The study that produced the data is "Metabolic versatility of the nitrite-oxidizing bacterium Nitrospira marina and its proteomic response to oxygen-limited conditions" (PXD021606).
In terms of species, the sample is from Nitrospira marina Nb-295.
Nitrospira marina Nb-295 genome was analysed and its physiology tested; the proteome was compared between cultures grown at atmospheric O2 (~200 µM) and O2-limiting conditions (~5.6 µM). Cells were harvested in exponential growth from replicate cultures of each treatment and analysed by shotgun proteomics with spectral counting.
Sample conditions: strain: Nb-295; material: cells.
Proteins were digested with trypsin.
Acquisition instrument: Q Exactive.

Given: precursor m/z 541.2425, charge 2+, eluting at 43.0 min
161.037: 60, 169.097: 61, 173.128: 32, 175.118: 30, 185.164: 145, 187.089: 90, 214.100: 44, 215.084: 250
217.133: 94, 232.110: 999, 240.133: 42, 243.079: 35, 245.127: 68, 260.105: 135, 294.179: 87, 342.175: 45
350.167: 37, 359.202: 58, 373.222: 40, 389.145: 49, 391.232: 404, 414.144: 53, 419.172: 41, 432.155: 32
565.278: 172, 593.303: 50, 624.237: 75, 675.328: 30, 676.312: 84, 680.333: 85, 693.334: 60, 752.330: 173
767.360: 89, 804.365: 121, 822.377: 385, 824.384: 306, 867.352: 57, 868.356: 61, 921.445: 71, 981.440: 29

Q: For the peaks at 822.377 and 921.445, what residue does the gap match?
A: The separation is 99.068, consistent with valine (V) at residue mass 99.068.

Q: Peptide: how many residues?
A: Peptide length = 8 residues.

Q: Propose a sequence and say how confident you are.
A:
#1 C(cam)VEQC(pam)PFK, fairly high, 90%

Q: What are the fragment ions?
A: internal PF-CO at 217.13, a2 at 232.11, internal PF at 245.13, b2 at 260.11, y2 at 294.18, y3-H2O at 373.22, b3 at 389.15, y3 at 391.23, internal EQC(pam)-H2O at 414.14, internal C(pam)PF at 419.17, internal EQC(pam) at 432.16, y4 at 565.28, y5-NH3 at 676.31, y5 at 693.33, y6-H2O at 804.37, y6 at 822.38, y7 at 921.45